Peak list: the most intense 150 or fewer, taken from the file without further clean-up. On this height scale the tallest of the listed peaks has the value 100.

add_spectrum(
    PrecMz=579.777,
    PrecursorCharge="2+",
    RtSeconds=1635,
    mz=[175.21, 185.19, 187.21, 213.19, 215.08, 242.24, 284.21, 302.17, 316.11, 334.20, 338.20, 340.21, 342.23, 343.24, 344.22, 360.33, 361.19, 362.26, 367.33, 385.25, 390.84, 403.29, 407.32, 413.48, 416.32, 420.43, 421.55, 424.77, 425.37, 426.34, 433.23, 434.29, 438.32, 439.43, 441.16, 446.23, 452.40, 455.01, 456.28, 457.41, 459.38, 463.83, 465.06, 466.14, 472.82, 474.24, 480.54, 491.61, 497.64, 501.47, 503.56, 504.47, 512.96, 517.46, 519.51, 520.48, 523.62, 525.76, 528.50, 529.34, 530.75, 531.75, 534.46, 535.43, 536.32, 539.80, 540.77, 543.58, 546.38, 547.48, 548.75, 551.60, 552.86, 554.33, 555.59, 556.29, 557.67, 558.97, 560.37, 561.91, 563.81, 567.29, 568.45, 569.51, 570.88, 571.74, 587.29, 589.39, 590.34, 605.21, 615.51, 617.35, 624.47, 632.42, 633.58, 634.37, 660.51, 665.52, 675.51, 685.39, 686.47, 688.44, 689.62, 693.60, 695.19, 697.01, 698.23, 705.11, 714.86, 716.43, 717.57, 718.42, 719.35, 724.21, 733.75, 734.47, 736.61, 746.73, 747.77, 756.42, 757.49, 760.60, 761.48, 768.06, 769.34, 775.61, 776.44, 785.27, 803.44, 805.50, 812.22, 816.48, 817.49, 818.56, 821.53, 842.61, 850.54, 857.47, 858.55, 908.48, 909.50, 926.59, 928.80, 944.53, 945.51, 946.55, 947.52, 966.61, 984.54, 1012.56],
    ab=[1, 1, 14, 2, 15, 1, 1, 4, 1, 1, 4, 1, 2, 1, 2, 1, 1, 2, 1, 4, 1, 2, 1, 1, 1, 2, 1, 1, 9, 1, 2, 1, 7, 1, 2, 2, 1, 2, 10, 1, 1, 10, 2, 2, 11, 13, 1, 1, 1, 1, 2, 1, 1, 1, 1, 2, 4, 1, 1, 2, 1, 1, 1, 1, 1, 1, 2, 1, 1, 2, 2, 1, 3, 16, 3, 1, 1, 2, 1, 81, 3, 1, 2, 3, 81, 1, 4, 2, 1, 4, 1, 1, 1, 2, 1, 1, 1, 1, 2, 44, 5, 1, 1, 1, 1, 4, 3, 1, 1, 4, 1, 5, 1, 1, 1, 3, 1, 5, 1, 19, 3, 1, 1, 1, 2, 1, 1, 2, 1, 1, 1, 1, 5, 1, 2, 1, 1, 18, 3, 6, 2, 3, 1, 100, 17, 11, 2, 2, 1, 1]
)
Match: TLSTAMESYR
Estimated confidence: 99%
Modified residues: none
Formula: C48H79N13O18S
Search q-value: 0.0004
Neutral mass: 1157.539 Da
Order taken from the database: T1-L2, Y9-R10
Fragment assignments: a2 at 187.21, b2 at 215.08, b3 at 302.17, y2 at 338.20, b4-H2O at 385.25, b4 at 403.29, y3 at 425.37, y3 isotope at 426.34, b5-H2O at 456.28, b5-H2O isotope at 457.41, y8-H2O^2+ at 463.83, y8^2+ at 472.82, b5 at 474.24, y4 at 554.33, parent-H2O^2+ at 570.88, b6-H2O at 587.29, y5 at 685.39, y5 isotope at 686.47, b7-H2O at 716.43, b7-H2O isotope at 717.57, b7 at 734.47, y6 at 756.42, y6 isotope at 757.49, y7 at 857.47, y7 isotope at 858.55, y8 at 944.53, y8 isotope at 945.51

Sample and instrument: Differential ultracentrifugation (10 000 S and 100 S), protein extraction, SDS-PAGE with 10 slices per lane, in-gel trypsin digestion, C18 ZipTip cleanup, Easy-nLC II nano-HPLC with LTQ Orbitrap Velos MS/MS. Conditions of this sample: run type: fraction series; organism: Methanosaeta and Candidatus Velamenicoccus archaeovorus (enrichment culture); material: cells; medium: methanogenic medium with limonene as carbon source; fraction: gel slice 10. The proteins had been digested by trypsin. Instrument = LTQ Orbitrap Velos; fragmentation = CID. Fragment m/z values are accurate only to about 0.5.